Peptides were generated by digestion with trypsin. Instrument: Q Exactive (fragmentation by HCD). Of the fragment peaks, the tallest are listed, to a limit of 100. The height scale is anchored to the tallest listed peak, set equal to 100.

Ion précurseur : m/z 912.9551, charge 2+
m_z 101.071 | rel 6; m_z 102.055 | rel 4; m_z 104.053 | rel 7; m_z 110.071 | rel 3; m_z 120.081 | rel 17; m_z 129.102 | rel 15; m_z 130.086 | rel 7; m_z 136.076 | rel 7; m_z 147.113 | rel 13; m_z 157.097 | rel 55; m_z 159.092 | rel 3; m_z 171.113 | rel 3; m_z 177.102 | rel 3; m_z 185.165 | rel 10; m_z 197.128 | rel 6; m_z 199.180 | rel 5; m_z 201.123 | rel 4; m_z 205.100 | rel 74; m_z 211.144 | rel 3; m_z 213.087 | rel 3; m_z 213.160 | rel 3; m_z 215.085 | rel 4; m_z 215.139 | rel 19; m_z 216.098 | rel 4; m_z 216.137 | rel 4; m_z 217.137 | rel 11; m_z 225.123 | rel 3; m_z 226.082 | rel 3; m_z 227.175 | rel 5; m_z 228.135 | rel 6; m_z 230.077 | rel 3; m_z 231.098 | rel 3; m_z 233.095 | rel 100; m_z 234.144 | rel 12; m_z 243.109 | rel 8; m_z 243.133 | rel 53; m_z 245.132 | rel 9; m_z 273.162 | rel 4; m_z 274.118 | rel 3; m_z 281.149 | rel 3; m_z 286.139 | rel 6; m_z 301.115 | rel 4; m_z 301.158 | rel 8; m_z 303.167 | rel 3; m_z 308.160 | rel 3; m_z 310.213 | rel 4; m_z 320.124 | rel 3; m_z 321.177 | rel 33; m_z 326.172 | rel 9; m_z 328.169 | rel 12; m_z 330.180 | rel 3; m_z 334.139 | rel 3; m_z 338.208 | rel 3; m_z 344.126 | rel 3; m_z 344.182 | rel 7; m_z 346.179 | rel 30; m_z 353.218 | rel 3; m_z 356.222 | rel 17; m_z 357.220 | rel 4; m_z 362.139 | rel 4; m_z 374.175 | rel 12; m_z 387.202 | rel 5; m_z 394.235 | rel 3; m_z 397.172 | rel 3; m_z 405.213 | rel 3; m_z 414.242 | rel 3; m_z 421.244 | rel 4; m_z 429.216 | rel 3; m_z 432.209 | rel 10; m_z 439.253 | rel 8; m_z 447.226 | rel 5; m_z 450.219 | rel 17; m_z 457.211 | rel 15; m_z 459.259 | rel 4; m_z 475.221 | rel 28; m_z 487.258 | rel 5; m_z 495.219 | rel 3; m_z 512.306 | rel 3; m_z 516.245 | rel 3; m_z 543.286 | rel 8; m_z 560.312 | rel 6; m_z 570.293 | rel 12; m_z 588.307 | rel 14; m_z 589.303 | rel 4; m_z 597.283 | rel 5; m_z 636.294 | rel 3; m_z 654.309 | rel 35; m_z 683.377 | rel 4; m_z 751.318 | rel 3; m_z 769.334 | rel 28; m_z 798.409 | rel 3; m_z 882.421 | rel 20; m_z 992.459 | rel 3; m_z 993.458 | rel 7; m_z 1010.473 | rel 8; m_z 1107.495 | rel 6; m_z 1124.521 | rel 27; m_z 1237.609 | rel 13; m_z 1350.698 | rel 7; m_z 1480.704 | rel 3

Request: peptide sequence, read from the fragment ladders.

The neutral mass is 1823.896 Da for the 2+ precursor at m/z 912.9551.

The y ions, taken from the C-terminus, build up from water plus a proton (19.018):
y1 147.113: +128.095 = K
y2 234.144: +87.031 = S
y3 321.177: +87.033 = S
y4 450.219: +129.042 = E
y5 597.283: +147.064 = F
y6 654.309: +57.026 = G
y7 769.334: +115.025 = D
y8 882.421: +113.087 = L/I
y9 1010.473: +128.052 = Q
y10 1124.521: +114.048 = N
y11 1237.609: +113.088 = L/I
y12 1350.698: +113.089 = L/I
Mass difference, last y ion to MH+: 474.20 = a gap (residues unknown)

b series | from N-terminus | start H+ (1.007):
b2 233.095: +232.088 = maybe M + T; order not shown
b3 346.179: +113.084 = L/I
b4 475.221: +129.042 = E
b5 588.307: +113.086 = L/I

These singly charged ions give only part of the sequence: <232.088>LELLNQLDGFESSK. Any L could be I.

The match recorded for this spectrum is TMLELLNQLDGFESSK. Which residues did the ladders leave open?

Gap 232.088 -> TM (232.088)
Peptide mass: 1823.898 Da (calculated).

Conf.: near certain, 99%
Annotation:
101.071  Q immonium
102.055  E immonium
104.053  M immonium
120.081  F immonium
129.102  y1-H2O
130.086  y1-NH3
147.113  y1
199.180  int(LL-CO)
205.100  a2
215.085  b2-H2O
215.139  int(LE-CO)
216.137  y2-H2O
217.137  int(ML-CO)
225.123  int(LE-H2O)
227.175  int(LL)
228.135  int(LN)
233.095  b2
234.144  y2
243.109  int(NQ)
243.133  int(LE)
245.132  int(ML)
286.139  int(LDG)
303.167  y3-H2O
320.124  int(DGF)
321.177  y3
328.169  b3-H2O
334.139  int(GFE)
346.179  b3
374.175  int(MLE)
432.209  y4-H2O
447.226  a4
450.219  y4
457.211  b4-H2O
475.221  b4
487.258  int(MLEL)
560.312  a5
570.293  b5-H2O
588.307  b5
597.283  y5
636.294  y6-H2O
654.309  y6
683.377  b6-H2O
751.318  y7-H2O
769.334  y7
798.409  b7-NH3
882.421  y8
992.459  y9-H2O
993.458  y9-NH3
1010.473  y9
1107.495  y10-NH3
1124.521  y10
1237.609  y11
1350.698  y12